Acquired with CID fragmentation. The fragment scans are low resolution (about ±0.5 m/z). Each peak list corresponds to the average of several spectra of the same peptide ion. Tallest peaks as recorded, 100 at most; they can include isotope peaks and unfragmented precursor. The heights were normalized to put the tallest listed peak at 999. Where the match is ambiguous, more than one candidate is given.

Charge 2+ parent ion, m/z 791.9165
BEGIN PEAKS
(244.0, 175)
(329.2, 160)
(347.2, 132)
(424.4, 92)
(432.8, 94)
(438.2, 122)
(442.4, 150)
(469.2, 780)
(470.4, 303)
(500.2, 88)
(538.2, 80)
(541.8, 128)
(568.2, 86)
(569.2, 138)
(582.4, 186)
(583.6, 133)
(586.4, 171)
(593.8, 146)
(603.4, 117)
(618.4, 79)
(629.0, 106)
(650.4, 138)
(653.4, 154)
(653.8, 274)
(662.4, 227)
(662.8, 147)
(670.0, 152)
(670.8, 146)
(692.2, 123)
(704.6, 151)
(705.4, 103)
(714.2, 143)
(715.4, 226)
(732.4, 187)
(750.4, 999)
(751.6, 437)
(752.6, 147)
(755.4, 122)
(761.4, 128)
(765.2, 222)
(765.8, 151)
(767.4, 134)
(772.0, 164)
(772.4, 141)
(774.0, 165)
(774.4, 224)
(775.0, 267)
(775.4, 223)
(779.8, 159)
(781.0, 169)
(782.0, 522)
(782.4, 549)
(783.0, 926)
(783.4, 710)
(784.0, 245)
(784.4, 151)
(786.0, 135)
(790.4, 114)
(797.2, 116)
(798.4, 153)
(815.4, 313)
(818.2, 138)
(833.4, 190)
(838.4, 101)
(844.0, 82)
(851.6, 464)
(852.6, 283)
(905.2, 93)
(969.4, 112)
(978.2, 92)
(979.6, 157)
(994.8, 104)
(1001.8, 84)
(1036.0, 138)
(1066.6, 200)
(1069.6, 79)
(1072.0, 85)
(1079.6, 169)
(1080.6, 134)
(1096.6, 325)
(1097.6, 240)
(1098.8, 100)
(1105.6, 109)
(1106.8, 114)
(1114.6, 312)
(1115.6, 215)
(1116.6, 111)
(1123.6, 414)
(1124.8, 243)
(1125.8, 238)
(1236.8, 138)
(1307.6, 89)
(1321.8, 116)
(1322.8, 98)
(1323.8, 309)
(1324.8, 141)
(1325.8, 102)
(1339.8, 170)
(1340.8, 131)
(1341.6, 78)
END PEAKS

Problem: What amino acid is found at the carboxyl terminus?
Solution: K = lysine.

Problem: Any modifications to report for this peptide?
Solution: No.

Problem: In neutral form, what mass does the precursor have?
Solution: 1581.818 Da [(m/z − 1.00728) × 2].

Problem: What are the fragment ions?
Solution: 329.2: b3-H2O+ | 347.2: b3+ | 442.4: b4-H2O+ | 469.2: y4+ | 470.4: y4+ iso1 | 500.2: b5-NH3+ | 582.4: y5+ | 586.4: b6-H2O+ | 653.4: y6+ | 715.4: b7-NH3+ | 732.4: b7+ | 750.4: y7+ | 751.6: y7+ iso1 | 783.0: parent-H2O++ | 815.4: b8-H2O+ | 833.4: b8+ | 851.6: y8+ | 852.6: y8+ iso1 | 979.6: y9+ | 1066.6: y10+ | 1096.6: b11-H2O+ | 1114.6: b11+ | 1115.6: b11+ iso1 | 1123.6: y11+ | 1236.8: y12+ | 1323.8: y13+ | 1324.8: y13+ iso1 | 1339.8: b13+ | 1340.8: b13+ iso1

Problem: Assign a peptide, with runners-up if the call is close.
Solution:
1) MQSIGSQTPALPQPK - secure, 99%